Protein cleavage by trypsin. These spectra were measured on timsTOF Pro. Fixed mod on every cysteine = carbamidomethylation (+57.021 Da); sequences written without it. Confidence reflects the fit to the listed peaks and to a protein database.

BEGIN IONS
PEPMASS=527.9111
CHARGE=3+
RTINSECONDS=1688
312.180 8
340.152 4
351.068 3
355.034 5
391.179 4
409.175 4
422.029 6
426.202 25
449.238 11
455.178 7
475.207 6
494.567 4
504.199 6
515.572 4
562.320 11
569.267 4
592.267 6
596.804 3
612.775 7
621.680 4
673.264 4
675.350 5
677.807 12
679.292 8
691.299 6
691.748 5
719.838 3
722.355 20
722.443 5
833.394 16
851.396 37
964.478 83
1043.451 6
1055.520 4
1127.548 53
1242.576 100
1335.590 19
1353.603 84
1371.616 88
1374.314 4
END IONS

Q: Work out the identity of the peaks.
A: {"y2": 312.18, "b3": 340.15, "y6 2+": 426.20, "y3": 449.24, "b4": 455.18, "y4": 562.32, "y5": 722.36, "y6-H2O": 833.39, "y6": 851.40, "y7": 964.48, "y8": 1127.55, "y9": 1242.58, "y10-H2O": 1353.60, "y10": 1371.62}

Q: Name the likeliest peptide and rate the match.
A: [Gln->pyro-Glu]-QVEDYLECLHHR
Certainty: 99%

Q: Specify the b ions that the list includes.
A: b3 and b4.

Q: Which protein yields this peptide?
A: NADH dehydrogenase [ubiquinone] iron-sulfur protein 5 (L914_11971, W2N3R7), residues 37 to 48.